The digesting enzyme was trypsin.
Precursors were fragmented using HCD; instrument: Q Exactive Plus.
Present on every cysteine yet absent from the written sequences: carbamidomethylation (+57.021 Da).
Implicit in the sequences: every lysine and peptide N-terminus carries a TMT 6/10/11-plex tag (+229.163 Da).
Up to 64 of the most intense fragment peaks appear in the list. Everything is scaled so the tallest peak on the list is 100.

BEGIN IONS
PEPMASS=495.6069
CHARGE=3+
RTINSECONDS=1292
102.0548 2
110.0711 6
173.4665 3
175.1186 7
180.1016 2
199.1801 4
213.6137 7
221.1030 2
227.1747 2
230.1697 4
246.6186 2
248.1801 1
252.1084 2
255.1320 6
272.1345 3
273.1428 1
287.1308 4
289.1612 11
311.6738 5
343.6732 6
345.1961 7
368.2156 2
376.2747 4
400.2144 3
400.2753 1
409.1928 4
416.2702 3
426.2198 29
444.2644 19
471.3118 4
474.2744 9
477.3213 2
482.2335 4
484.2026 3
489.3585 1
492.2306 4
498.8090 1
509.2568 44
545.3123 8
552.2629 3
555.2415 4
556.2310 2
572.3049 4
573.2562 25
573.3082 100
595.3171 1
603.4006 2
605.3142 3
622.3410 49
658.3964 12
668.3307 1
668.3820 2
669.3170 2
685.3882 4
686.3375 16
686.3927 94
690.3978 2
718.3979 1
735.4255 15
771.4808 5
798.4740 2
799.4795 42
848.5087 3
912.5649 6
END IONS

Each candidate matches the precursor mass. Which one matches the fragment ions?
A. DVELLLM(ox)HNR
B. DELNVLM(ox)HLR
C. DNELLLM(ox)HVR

Answer: A
The matched b and y ions number 15 for A, 4 for B and 2 for C.

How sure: 99%
Labelled peaks:
102.0548 imm E
110.0711 imm H
175.1186 y1
199.1801 internal LL-28
213.6137 y3^2+
227.1747 internal LL
230.1697 whole tag
252.1084 internal HN
255.1320 y4-64^2+
272.1345 y2-17
287.1308 y4^2+
289.1612 y2
311.6738 y5-64^2+
343.6732 y5^2+
345.1961 b1
368.2156 y6-64^2+
400.2144 y6^2+
409.1928 y3-17
416.2702 a2
426.2198 y3
444.2644 b2
474.2744 precursor-64^3+
509.2568 y4-64
545.3123 a3
555.2415 y4-18
556.2310 y4-17
573.2562 y4
573.3082 b3
622.3410 y5-64
658.3964 a4
668.3820 b4-18
669.3170 y5-17
686.3375 y5
686.3927 b4
735.4255 y6-64
771.4808 a5
799.4795 b5
848.5087 y7-64
912.5649 b6